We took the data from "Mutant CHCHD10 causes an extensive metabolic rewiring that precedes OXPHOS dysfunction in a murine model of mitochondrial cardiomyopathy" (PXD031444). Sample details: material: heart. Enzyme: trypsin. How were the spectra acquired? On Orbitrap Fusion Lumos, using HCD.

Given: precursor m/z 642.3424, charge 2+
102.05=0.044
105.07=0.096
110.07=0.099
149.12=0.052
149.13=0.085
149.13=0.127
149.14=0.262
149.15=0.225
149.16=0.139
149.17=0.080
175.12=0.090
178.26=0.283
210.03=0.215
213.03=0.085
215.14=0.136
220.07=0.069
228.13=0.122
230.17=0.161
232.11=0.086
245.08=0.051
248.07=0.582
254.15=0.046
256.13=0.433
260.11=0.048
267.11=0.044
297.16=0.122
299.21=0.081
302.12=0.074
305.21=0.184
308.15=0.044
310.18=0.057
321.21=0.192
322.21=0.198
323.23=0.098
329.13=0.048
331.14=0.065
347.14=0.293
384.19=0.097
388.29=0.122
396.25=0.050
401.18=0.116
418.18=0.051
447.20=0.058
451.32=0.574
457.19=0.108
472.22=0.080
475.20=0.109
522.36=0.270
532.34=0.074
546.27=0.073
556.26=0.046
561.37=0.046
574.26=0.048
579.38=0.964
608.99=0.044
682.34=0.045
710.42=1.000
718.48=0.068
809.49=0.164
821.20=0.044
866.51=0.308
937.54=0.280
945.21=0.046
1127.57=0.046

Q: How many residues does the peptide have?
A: A total of 10 residues.

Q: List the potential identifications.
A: SC(+57.02)VAGVMGAK(+304.21) [secure, 99%]

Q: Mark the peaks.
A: a(2) at 220.07; internal VAG at 228.13; internal C(+57.02)V-CO at 232.11; b(2) at 248.07; internal C(+57.02)V at 260.11; cleaved tag at 305.21; b(3)-H2O at 329.13; internal C(+57.02)VA at 331.14; b(3) at 347.14; b(4) at 418.18; a(5) at 447.20; y(1) at 451.32; b(5)-H2O at 457.19; b(5) at 475.20; y(2) at 522.36; a(6) at 546.27; b(6)-H2O at 556.26; y(3)-H2O at 561.37; b(6) at 574.26; y(3) at 579.38; y(4) at 710.42; y(5) at 809.49; y(6) at 866.51; y(7) at 937.54

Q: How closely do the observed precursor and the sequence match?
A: By calculation the m/z is 642.3422, which means an error of +0.3 ppm.

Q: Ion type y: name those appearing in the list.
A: y1, y2, y3, y4, y5, y6 and y7.